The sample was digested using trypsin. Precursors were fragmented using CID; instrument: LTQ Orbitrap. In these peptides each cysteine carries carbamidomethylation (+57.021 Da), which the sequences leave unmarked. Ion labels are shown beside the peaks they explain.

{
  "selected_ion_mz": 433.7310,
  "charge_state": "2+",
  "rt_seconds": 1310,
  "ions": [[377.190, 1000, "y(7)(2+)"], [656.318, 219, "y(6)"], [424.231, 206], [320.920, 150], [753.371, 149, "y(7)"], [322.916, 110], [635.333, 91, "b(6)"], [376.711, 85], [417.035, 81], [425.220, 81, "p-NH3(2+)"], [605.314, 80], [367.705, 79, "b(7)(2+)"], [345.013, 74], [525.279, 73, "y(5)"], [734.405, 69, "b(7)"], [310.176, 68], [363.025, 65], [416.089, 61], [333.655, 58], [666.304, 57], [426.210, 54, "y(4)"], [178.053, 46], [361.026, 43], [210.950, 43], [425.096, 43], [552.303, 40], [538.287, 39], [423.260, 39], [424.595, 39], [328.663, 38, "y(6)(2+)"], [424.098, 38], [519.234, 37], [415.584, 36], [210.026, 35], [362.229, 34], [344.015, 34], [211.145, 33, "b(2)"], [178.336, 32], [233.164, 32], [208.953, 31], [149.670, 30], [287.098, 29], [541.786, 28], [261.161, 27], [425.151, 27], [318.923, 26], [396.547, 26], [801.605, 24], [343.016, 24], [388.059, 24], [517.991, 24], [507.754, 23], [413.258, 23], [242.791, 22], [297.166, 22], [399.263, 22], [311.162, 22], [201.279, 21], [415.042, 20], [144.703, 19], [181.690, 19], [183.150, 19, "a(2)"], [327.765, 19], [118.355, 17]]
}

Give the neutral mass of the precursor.
865.447 Da [(m/z − 1.00728) × 2].

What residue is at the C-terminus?
N (asparagine).

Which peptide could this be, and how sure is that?
IPMVGHVN
Probability: 0.99

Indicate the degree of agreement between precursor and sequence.
A theoretical m/z of 433.7313 puts the error at -0.6 ppm.

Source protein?
Putative TrmH family tRNA/rRNA methyltransferase (SAV0531, Q99W72), residues 216 to 223.

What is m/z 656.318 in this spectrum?
What appears at m/z 656.318 is y(6), namely the last 6 residues (MVGHVN), charge 1+.

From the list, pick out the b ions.
b2, b6 and b7.